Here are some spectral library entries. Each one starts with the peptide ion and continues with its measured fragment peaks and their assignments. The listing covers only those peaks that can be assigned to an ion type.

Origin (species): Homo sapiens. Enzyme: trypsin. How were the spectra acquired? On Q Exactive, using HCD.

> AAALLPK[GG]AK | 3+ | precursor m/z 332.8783
557.342 [776] y4
460.289 [212] y3
279.174 [259] y4(2+)
256.166 [176] int. AAL
218.150 [167] y2
214.119 [662] b3
147.113 [645] y1
143.082 [605] b2
130.087 [499] y1-17
129.103 [999] y1-18
115.087 [592] a2
P(correct): 99%